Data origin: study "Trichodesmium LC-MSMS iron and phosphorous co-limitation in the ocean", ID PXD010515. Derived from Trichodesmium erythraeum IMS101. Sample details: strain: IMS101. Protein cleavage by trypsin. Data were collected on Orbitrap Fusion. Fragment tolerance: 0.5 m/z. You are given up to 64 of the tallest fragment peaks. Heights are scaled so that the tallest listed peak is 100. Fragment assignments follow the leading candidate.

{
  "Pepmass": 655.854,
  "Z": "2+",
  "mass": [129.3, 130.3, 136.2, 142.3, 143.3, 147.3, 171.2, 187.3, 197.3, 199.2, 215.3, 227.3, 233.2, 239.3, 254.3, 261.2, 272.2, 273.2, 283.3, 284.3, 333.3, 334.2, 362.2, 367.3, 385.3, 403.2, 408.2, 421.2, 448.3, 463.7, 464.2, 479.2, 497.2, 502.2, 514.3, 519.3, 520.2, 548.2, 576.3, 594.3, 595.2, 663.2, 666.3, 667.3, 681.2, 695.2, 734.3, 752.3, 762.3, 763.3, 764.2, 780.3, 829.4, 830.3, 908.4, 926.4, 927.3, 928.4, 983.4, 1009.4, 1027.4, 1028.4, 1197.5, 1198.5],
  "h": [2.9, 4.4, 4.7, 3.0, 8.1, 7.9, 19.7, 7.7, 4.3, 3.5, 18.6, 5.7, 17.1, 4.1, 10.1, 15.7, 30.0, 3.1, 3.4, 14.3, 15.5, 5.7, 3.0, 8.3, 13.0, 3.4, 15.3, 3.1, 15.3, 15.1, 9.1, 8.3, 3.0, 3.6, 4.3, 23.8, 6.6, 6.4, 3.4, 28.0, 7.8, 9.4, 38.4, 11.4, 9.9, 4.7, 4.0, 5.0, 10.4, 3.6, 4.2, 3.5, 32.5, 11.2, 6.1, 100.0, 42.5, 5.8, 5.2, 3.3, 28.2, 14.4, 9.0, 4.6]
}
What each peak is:
m/z 147.3: y(1) +K
m/z 333.3: y(3) +SV
m/z 448.3: y(4) +D
m/z 519.3: y(5) +A
m/z 666.3: y(6) +F
m/z 829.4: y(7) +Y
m/z 926.4: y(8) +P
m/z 463.7: y(8)(2+)
m/z 1027.4: y(9) +T
m/z 514.3: y(9)(2+)
m/z 171.2: b(2) +LG
m/z 284.3: b(3) +I
m/z 385.3: b(4) +T
m/z 502.2: y(5)-NH3
m/z 908.4: y(8)-H2O
m/z 367.3: b(4)-H2O
m/z 143.3: a(2)
m/z 136.2: imm Y
m/z 520.2: y(5)+i
m/z 667.3: y(6)+i
m/z 830.3: y(7)+i
m/z 927.3: y(8)+i
m/z 1028.4: y(9)+i
Likeliest peptide: LGITPYFADSVK
Match confidence: 99%
Elemental formula: C62H95N13O18
Intensity explained: 59%
Protein match: Photosystem antenna protein-like (Tery_1667, Q114Y6)
Location: 280-291
Precursor neutral mass: 1309.693 Da
Stretches of unproven order: L1-G2, S10-V11